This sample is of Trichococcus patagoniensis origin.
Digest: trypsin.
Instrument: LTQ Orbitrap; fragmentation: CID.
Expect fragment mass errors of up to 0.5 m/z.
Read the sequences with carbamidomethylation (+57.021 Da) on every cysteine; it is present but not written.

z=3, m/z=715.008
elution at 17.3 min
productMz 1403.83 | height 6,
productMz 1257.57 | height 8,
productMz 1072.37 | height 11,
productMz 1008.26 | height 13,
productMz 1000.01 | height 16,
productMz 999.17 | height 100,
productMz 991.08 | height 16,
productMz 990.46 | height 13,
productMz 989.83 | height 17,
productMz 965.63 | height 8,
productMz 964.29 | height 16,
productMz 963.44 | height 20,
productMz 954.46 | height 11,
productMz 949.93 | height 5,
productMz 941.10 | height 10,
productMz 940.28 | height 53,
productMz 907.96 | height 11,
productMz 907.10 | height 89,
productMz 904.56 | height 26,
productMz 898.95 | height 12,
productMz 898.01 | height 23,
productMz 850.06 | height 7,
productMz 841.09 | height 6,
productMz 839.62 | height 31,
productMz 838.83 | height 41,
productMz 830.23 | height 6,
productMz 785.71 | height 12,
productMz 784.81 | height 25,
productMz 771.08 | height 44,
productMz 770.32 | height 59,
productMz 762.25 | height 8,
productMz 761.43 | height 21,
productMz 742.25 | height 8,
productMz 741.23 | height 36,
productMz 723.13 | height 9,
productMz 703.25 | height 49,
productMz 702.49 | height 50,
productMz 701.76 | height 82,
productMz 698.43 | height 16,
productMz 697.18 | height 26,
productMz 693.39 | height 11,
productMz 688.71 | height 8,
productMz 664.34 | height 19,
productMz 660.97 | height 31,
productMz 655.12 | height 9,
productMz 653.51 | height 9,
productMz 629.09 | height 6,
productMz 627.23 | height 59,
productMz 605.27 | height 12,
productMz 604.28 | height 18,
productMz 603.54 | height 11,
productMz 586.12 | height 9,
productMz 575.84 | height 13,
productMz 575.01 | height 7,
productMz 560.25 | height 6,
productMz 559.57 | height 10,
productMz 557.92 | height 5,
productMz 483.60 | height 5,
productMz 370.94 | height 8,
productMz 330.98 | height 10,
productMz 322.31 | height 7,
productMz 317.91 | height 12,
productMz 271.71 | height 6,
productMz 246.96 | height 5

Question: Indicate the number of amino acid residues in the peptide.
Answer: The peptide has 18 residues.

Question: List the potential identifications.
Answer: YTAMHHPFTRPNDEDLAK - 0.99

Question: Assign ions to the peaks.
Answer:
653.51 y11^2
701.76 y12^2
770.32 y13^2
838.83 y14^2
904.56 y15^2
603.54 y15^3
940.28 y16^2
627.23 y16^3
660.97 y17^3
604.28 b5
741.23 b6
784.81 b13^2
907.10 b15^2
963.44 b16^2
999.17 b17^2
761.43 y13-18^2
586.12 b5-18
898.01 b15-18^2
954.46 b16-18^2
742.25 b6 13C

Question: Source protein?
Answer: Aspartate--tRNA ligase (aspS, A0A2T5IKC0), residues 445 to 462.